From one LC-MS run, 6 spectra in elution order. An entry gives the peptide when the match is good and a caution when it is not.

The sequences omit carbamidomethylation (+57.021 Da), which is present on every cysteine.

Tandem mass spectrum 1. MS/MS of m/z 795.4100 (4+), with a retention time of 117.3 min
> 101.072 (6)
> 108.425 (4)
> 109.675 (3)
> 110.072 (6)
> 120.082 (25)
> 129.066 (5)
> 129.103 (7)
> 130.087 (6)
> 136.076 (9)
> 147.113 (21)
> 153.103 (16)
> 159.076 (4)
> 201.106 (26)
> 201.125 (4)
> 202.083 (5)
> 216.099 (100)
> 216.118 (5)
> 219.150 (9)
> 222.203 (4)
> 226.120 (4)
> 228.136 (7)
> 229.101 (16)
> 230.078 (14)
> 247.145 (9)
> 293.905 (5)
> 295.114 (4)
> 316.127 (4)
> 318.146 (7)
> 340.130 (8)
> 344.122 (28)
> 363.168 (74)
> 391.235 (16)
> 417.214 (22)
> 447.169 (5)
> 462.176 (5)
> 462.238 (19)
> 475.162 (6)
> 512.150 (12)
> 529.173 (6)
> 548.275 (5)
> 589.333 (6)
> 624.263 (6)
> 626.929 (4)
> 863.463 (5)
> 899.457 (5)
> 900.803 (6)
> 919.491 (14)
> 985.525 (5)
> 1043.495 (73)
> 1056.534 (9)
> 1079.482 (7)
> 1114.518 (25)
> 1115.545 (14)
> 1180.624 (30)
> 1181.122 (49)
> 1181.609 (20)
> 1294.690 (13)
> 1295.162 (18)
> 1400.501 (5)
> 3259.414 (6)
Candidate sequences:
* TNFVQPMPGEGLRPSLPTQ[Deamidated]AHTTQPTPFK: low
* TNFVQPMPGEGLRPSLPTQAHTTQPTPFK selected as M+1: very low
* TNFVQ[Deamidated]PMPGEGLRPSLPTQAHTTQPTPFK: very low
Observed mass: 3177.611 Da
Labelled peaks (top candidate):
> 101.072 (6) "Q immonium"
> 108.425 (4) "unknown"
> 109.675 (3) "unknown"
> 110.072 (6) "H immonium"
> 120.082 (25) "F immonium"
> 129.066 (5) "unknown"
> 129.103 (7) "y1-H2O"
> 130.087 (6) "y1-NH3"
> 136.076 (9) "unknown"
> 147.113 (21) "y1"
> 153.103 (16) "unknown"
> 159.076 (4) "unknown"
> 201.106 (26) "internal PM-CO"
> 201.125 (4) "internal SL"
> 202.083 (5) "unknown"
> 216.099 (100) "b2"
> 216.118 (5) "unknown"
> 219.150 (9) "internal FV-CO"
> 222.203 (4) "unknown"
> 226.120 (4) "internal QP"
> 228.136 (7) "internal VQ"
> 229.101 (16) "internal PM"
> 230.078 (14) "unknown"
> 247.145 (9) "internal FV"
> 293.905 (5) "unknown"
> 295.114 (4) "unknown"
> 316.127 (4) "unknown"
> 318.146 (7) "unknown"
> 340.130 (8) "unknown"
> 344.122 (28) "unknown"
> 363.168 (74) "b3"
> 391.235 (16) "y3"
> 417.214 (22) "unknown"
> 447.169 (5) "unknown"
> 462.176 (5) "unknown"
> 462.238 (19) "b4"
> 475.162 (6) "unknown"
> 512.150 (12) "unknown"
> 529.173 (6) "unknown"
> 548.275 (5) "unknown"
> 589.333 (6) "y5"
> 624.263 (6) "unknown"
> 626.929 (4) "unknown"
> 863.463 (5) "unknown"
> 899.457 (5) "unknown"
> 900.803 (6) "unknown"
> 919.491 (14) "y8"
> 985.525 (5) "unknown"
> 1043.495 (73) "unknown"
> 1056.534 (9) "unknown"
> 1079.482 (7) "unknown"
> 1114.518 (25) "unknown"
> 1115.545 (14) "unknown"
> 1180.624 (30) "unknown"
> 1181.122 (49) "y22 2+"
> 1181.609 (20) "unknown"
> 1294.690 (13) "unknown"
> 1295.162 (18) "y24 2+"
> 1400.501 (5) "unknown"
> 3259.414 (6) "unknown"

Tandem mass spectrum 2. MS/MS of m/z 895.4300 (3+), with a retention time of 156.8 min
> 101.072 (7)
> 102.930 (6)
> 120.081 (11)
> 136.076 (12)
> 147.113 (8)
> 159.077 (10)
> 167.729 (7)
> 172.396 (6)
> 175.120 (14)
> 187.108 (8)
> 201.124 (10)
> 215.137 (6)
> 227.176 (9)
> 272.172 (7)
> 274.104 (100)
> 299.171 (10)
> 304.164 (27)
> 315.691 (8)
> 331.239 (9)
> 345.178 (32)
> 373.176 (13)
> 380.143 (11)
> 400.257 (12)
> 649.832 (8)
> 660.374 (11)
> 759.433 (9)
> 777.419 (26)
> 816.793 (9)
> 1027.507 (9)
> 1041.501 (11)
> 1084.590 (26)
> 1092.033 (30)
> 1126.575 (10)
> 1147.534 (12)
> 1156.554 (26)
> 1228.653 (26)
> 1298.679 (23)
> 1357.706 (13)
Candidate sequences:
* TGDVQTASYCMLQGSPLDVLKDER selected as M+1: low
* TGDVQ[Deamidated]TASYCMLQGSPLDVLKDER: very low
* TGDVQTASYCMLQ[Deamidated]GSPLDVLKDER: very low
Observed mass: 2683.268 Da (M+1 peak)
Labelled peaks (top candidate):
> 101.072 (7) "Q immonium"
> 102.930 (6) "unknown"
> 120.081 (11) "unknown"
> 136.076 (12) "Y immonium"
> 147.113 (8) "unknown"
> 159.077 (10) "b2"
> 167.729 (7) "unknown"
> 172.396 (6) "unknown"
> 175.120 (14) "y1"
> 187.108 (8) "unknown"
> 201.124 (10) "unknown"
> 215.137 (6) "unknown"
> 227.176 (9) "unknown"
> 272.172 (7) "unknown"
> 274.104 (100) "b3"
> 299.171 (10) "internal LQG"
> 304.164 (27) "y2"
> 315.691 (8) "unknown"
> 331.239 (9) "unknown"
> 345.178 (32) "a4"
> 373.176 (13) "b4"
> 380.143 (11) "unknown"
> 400.257 (12) "unknown"
> 649.832 (8) "unknown"
> 660.374 (11) "y5"
> 759.433 (9) "y6"
> 777.419 (26) "unknown"
> 816.793 (9) "unknown"
> 1027.507 (9) "unknown"
> 1041.501 (11) "y18 2+"
> 1084.590 (26) "y9"
> 1092.033 (30) "y19 2+"
> 1126.575 (10) "unknown"
> 1147.534 (12) "y20-NH3 2+"
> 1156.554 (26) "unknown"
> 1228.653 (26) "y11"
> 1298.679 (23) "unknown"
> 1357.706 (13) "unknown"

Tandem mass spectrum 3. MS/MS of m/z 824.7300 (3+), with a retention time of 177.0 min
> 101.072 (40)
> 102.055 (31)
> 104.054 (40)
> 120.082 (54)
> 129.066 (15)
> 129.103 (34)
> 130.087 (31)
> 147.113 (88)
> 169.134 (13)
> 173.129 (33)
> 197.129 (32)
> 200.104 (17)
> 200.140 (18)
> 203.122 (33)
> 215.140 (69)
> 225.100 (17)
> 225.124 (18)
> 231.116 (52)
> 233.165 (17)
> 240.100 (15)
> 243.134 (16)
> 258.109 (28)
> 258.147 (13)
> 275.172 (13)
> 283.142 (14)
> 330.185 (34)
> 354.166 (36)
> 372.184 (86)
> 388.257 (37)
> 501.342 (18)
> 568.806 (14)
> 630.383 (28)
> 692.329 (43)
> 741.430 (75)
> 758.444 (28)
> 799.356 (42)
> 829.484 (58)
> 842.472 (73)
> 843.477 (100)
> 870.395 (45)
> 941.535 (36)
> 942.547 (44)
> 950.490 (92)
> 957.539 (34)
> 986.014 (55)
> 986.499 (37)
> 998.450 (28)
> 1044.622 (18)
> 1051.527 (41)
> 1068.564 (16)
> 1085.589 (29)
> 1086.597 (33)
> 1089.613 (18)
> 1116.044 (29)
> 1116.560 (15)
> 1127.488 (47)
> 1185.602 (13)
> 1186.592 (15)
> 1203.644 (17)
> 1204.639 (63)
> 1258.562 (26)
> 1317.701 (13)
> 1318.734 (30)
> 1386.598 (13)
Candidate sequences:
* SHFPGCLAQEMQQ[Deamidated]QAQELLQK: low
* SHFPGCLAQEMQ[Deamidated]QQAQELLQK: very low
* SHFPGCLAQEMQQQAQELLQK selected as M+1: very low
Observed mass: 2471.168 Da
Labelled peaks (top candidate):
> 101.072 (40) "Q immonium"
> 102.055 (31) "E immonium"
> 104.054 (40) "M immonium"
> 120.082 (54) "F immonium"
> 129.066 (15) "unknown"
> 129.103 (34) "y1-H2O"
> 130.087 (31) "y1-NH3"
> 147.113 (88) "y1"
> 169.134 (13) "unknown"
> 173.129 (33) "unknown"
> 197.129 (32) "unknown"
> 200.104 (17) "unknown"
> 200.140 (18) "unknown"
> 203.122 (33) "unknown"
> 215.140 (69) "unknown"
> 225.100 (17) "b2"
> 225.124 (18) "unknown"
> 231.116 (52) "unknown"
> 233.165 (17) "unknown"
> 240.100 (15) "unknown"
> 243.134 (16) "unknown"
> 258.109 (28) "unknown"
> 258.147 (13) "y2-NH3"
> 275.172 (13) "y2"
> 283.142 (14) "unknown"
> 330.185 (34) "unknown"
> 354.166 (36) "unknown"
> 372.184 (86) "unknown"
> 388.257 (37) "y3"
> 501.342 (18) "y4"
> 568.806 (14) "unknown"
> 630.383 (28) "y5"
> 692.329 (43) "unknown"
> 741.430 (75) "unknown"
> 758.444 (28) "y6"
> 799.356 (42) "b7"
> 829.484 (58) "y7"
> 842.472 (73) "unknown"
> 843.477 (100) "unknown"
> 870.395 (45) "b8"
> 941.535 (36) "unknown"
> 942.547 (44) "unknown"
> 950.490 (92) "unknown"
> 957.539 (34) "y8"
> 986.014 (55) "unknown"
> 986.499 (37) "unknown"
> 998.450 (28) "b9"
> 1044.622 (18) "unknown"
> 1051.527 (41) "unknown"
> 1068.564 (16) "y9-H2O"
> 1085.589 (29) "unknown"
> 1086.597 (33) "y9"
> 1089.613 (18) "unknown"
> 1116.044 (29) "y19-NH3 2+"
> 1116.560 (15) "unknown"
> 1127.488 (47) "b10"
> 1185.602 (13) "unknown"
> 1186.592 (15) "unknown"
> 1203.644 (17) "unknown"
> 1204.639 (63) "unknown"
> 1258.562 (26) "unknown"
> 1317.701 (13) "unknown"
> 1318.734 (30) "unknown"
> 1386.598 (13) "b12"

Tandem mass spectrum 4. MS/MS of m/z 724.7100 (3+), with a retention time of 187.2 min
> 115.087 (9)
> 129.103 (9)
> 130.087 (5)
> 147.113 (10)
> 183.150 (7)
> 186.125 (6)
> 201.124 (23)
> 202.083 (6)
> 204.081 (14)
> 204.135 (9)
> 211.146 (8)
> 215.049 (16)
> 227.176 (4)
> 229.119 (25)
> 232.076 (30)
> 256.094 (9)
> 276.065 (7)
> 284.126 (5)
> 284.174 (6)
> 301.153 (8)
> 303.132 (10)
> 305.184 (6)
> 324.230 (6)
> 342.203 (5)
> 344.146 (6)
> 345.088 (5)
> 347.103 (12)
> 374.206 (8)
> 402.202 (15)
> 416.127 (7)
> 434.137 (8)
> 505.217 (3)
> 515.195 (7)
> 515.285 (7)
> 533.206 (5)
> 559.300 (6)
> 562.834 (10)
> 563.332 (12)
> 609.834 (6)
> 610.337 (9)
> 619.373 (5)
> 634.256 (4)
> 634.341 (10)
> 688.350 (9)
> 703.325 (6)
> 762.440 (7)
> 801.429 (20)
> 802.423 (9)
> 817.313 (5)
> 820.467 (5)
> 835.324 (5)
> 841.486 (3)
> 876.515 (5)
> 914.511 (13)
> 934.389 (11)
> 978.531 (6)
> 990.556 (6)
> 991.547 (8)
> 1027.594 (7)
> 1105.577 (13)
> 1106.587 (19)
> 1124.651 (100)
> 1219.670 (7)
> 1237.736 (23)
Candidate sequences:
* ACDSVTSN[Deamidated]VLPLLLEQFHK: moderate
* ACDSVTSNVLPLLLEQFHK selected as M+1: very low
The extra dalton could be deamidation or an isotope peak.
Observed mass: 2171.108 Da
Labelled peaks (top candidate):
> 115.087 (9) "unknown"
> 129.103 (9) "y1-H2O"
> 130.087 (5) "y1-NH3"
> 147.113 (10) "y1"
> 183.150 (7) "internal LP-CO"
> 186.125 (6) "unknown"
> 201.124 (23) "internal VT"
> 202.083 (6) "unknown"
> 204.081 (14) "a2"
> 204.135 (9) "unknown"
> 211.146 (8) "internal LP"
> 215.049 (16) "unknown"
> 227.176 (4) "internal LL"
> 229.119 (25) "unknown"
> 232.076 (30) "b2"
> 256.094 (9) "unknown"
> 276.065 (7) "internal CD"
> 284.126 (5) "unknown"
> 284.174 (6) "y2"
> 301.153 (8) "unknown"
> 303.132 (10) "unknown"
> 305.184 (6) "unknown"
> 324.230 (6) "internal LPL"
> 342.203 (5) "unknown"
> 344.146 (6) "unknown"
> 345.088 (5) "unknown"
> 347.103 (12) "b3"
> 374.206 (8) "unknown"
> 402.202 (15) "unknown"
> 416.127 (7) "b4-H2O"
> 434.137 (8) "b4"
> 505.217 (3) "unknown"
> 515.195 (7) "b5-H2O"
> 515.285 (7) "unknown"
> 533.206 (5) "b5"
> 559.300 (6) "y4"
> 562.834 (10) "y9 2+"
> 563.332 (12) "y9 2+ M+1"
> 609.834 (6) "unknown"
> 610.337 (9) "unknown"
> 619.373 (5) "y10 2+"
> 634.256 (4) "b6"
> 634.341 (10) "unknown"
> 688.350 (9) "y5"
> 703.325 (6) "unknown"
> 762.440 (7) "unknown"
> 801.429 (20) "y6"
> 802.423 (9) "unknown"
> 817.313 (5) "unknown"
> 820.467 (5) "y14 2+"
> 835.324 (5) "unknown"
> 841.486 (3) "unknown"
> 876.515 (5) "unknown"
> 914.511 (13) "y7"
> 934.389 (11) "unknown"
> 978.531 (6) "unknown"
> 990.556 (6) "unknown"
> 991.547 (8) "unknown"
> 1027.594 (7) "y8"
> 1105.577 (13) "unknown"
> 1106.587 (19) "unknown"
> 1124.651 (100) "y9"
> 1219.670 (7) "unknown"
> 1237.736 (23) "y10"

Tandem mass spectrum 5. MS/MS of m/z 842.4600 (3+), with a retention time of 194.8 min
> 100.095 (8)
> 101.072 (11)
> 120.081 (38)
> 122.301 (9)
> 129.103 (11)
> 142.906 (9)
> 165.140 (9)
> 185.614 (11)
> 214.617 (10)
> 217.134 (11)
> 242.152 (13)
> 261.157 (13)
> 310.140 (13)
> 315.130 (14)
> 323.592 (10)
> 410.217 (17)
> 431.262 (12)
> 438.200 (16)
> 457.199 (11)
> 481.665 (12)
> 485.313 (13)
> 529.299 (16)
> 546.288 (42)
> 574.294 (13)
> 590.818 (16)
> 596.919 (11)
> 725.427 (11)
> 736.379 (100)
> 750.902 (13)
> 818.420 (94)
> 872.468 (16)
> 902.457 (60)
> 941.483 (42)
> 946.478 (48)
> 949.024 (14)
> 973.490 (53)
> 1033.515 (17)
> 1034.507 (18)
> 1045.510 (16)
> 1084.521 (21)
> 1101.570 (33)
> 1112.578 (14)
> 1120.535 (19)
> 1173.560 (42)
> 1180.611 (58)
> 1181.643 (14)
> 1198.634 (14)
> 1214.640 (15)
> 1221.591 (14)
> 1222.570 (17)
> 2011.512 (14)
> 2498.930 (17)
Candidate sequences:
* KASELPVSEVASILQADLQN[Deamidated]GLNK: high
Modified residues: deamidation on N20 | Elemental formula: C109H185N29O39 | Error: +7.8 ppm | Intensity explained: 38% | Observed mass: 2524.358 Da | Residues the ladder does not order: K1-L5, P6-V7, S8-E9, V10-S12, D17-Q19, G21-L22, N23-K24
Labelled peaks:
> 100.095 (8) "unknown"
> 101.072 (11) "Q immonium"
> 120.081 (38) "unknown"
> 122.301 (9) "unknown"
> 129.103 (11) "y1-H2O"
> 142.906 (9) "unknown"
> 165.140 (9) "unknown"
> 185.614 (11) "unknown"
> 214.617 (10) "unknown"
> 217.134 (11) "unknown"
> 242.152 (13) "unknown"
> 261.157 (13) "y2"
> 310.140 (13) "unknown"
> 315.130 (14) "internal QAD"
> 323.592 (10) "unknown"
> 410.217 (17) "unknown"
> 431.262 (12) "y4"
> 438.200 (16) "unknown"
> 457.199 (11) "unknown"
> 481.665 (12) "unknown"
> 485.313 (13) "unknown"
> 529.299 (16) "b5"
> 546.288 (42) "y5"
> 574.294 (13) "unknown"
> 590.818 (16) "b12-H2O 2+"
> 596.919 (11) "unknown"
> 725.427 (11) "b7"
> 736.379 (100) "unknown"
> 750.902 (13) "unknown"
> 818.420 (94) "unknown"
> 872.468 (16) "unknown"
> 902.457 (60) "y8"
> 941.483 (42) "b9"
> 946.478 (48) "unknown"
> 949.024 (14) "unknown"
> 973.490 (53) "y9"
> 1033.515 (17) "unknown"
> 1034.507 (18) "unknown"
> 1045.510 (16) "unknown"
> 1084.521 (21) "y10-NH3"
> 1101.570 (33) "y10"
> 1112.578 (14) "unknown"
> 1120.535 (19) "unknown"
> 1173.560 (42) "unknown"
> 1180.611 (58) "b12-H2O"
> 1181.643 (14) "unknown"
> 1198.634 (14) "b12"
> 1214.640 (15) "y11"
> 1221.591 (14) "unknown"
> 1222.570 (17) "unknown"
> 2011.512 (14) "unknown"
> 2498.930 (17) "unknown"

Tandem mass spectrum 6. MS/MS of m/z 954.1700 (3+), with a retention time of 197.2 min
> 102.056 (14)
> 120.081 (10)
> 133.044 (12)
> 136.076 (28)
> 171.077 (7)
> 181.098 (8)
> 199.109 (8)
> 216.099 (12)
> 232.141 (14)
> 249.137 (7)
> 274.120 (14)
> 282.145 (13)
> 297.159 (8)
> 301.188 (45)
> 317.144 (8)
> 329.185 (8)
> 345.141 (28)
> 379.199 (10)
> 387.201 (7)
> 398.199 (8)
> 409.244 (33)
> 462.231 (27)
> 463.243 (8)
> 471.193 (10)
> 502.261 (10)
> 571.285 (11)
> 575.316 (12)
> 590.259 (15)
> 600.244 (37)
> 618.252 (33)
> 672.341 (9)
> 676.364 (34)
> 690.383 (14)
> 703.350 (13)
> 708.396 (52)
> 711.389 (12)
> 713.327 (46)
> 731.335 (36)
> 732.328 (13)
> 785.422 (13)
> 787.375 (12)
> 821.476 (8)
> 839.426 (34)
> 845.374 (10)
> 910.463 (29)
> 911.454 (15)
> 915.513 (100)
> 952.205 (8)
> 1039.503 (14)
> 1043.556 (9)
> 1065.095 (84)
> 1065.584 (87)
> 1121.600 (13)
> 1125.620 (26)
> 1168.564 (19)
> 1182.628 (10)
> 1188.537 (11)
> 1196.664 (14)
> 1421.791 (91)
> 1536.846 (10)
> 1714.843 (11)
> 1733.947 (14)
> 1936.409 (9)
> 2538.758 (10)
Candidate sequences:
* SGAESWLPTTPPTIPQALNIITAHSEK selected as M+1: high
Modified residues: none | Elemental formula: C128H203N33O41 | Intensity explained: 49% | Observed mass: 2859.488 Da (M+1 peak) | Residues the ladder does not order: S1-A3, S5-W6, P8-T10, P11-I14, P15-Q16, L18-I20, A23-K27
Labelled peaks:
> 102.056 (14) "E immonium"
> 120.081 (10) "unknown"
> 133.044 (12) "unknown"
> 136.076 (28) "unknown"
> 171.077 (7) "unknown"
> 181.098 (8) "internal PT-H2O"
> 199.109 (8) "internal PT"
> 216.099 (12) "b3"
> 232.141 (14) "unknown"
> 249.137 (7) "unknown"
> 274.120 (14) "internal SW"
> 282.145 (13) "unknown"
> 297.159 (8) "internal PQA"
> 301.188 (45) "unknown"
> 317.144 (8) "a4"
> 329.185 (8) "unknown"
> 345.141 (28) "b4"
> 379.199 (10) "unknown"
> 387.201 (7) "internal SWL"
> 398.199 (8) "unknown"
> 409.244 (33) "internal PPTI"
> 462.231 (27) "unknown"
> 463.243 (8) "unknown"
> 471.193 (10) "unknown"
> 502.261 (10) "unknown"
> 571.285 (11) "y5"
> 575.316 (12) "unknown"
> 590.259 (15) "a6"
> 600.244 (37) "b6-H2O"
> 618.252 (33) "b6"
> 672.341 (9) "y6"
> 676.364 (34) "unknown"
> 690.383 (14) "unknown"
> 703.350 (13) "unknown"
> 708.396 (52) "unknown"
> 711.389 (12) "y13 2+"
> 713.327 (46) "b7-H2O"
> 731.335 (36) "b7"
> 732.328 (13) "unknown"
> 785.422 (13) "y7"
> 787.375 (12) "unknown"
> 821.476 (8) "unknown"
> 839.426 (34) "unknown"
> 845.374 (10) "unknown"
> 910.463 (29) "unknown"
> 911.454 (15) "unknown"
> 915.513 (100) "y17 2+"
> 952.205 (8) "unknown"
> 1039.503 (14) "unknown"
> 1043.556 (9) "unknown"
> 1065.095 (84) "y20 2+"
> 1065.584 (87) "unknown"
> 1121.600 (13) "unknown"
> 1125.620 (26) "y10"
> 1168.564 (19) "unknown"
> 1182.628 (10) "unknown"
> 1188.537 (11) "unknown"
> 1196.664 (14) "y11"
> 1421.791 (91) "y13"
> 1536.846 (10) "unknown"
> 1714.843 (11) "unknown"
> 1733.947 (14) "unknown"
> 1936.409 (9) "unknown"
> 2538.758 (10) "unknown"

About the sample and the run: The material is from Homo sapiens. Sample conditions: strain: HMEC; material: cell line. Peptides were produced with trypsin as the protease. The peptide ions were fragmented by HCD.